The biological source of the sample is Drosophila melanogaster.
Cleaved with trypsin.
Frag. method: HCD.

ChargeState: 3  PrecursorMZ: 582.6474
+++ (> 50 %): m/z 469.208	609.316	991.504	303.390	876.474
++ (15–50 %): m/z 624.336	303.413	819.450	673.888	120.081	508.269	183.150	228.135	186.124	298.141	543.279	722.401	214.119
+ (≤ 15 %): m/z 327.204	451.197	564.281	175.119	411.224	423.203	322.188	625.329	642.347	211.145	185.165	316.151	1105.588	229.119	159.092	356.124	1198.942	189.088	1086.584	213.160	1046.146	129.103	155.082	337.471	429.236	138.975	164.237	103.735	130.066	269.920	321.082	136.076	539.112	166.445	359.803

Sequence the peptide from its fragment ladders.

At charge 3+, a precursor m/z of 582.6474 gives a neutral mass of 1744.920 Da.

y ladder, read from the C-terminal end, beginning with water plus a proton (19.018):
y1 175.119: +156.101 = R
y2 322.188: +147.069 = F
y3 508.269: +186.081 = W
y4 609.316: +101.047 = T
y5 722.401: +113.085 = L/I
y6 819.450: +97.049 = P
y7 876.474: +57.024 = G
y8 991.504: +115.030 = D
From the last y ion up to MH+: 754.42 = an open gap

b ions, from the N-terminus, starting at a proton (1.007):
b? 316.151: +315.144 = an open gap
b? 429.236: +113.085 = L/I
b? 543.279: +114.043 = N
b? 642.347: +99.068 = V

Given the precursor mass, the b ion at 642.347 and the y ion at 991.504 break bonds that are 113.08 apart: L/I

Result: <315.144>LNVLDGPLTWFR, incomplete where a mass is shown. Each L may be isoleucine.

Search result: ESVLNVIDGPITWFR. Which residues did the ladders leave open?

The gap of 315.144 is ESV, calculated 315.143.
The whole peptide comes to 1744.915 Da, against 1744.920 measured.

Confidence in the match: near certain, 99%
Peak assignments: y_4+ = 609.316 | y_8+ = 991.504 | y_7+ = 876.474 | b_6-H2O+ = 624.336 | y_6+ = 819.450 | F immonium = 120.081 | y_3+ = 508.269 | internal PI-CO = 183.150 | internal LN = 228.135 | internal NV-CO = 186.124 | b_3-H2O+ = 298.141 | b_5+ = 543.279 | y_5+ = 722.401 | internal NV = 214.119 | internal VLN = 327.204 | y_1+ = 175.119 | b_4-H2O+ = 411.224 | y_2+ = 322.188 | b_6+ = 642.347 | internal PI = 211.145 | internal VL-CO = 185.165 | b_3+ = 316.151 | internal ID = 229.119 | W immonium = 159.092 | a_2+ = 189.088 | y_9-H2O+ = 1086.584 | internal VL = 213.160 | internal GP = 155.082 | b_4+ = 429.236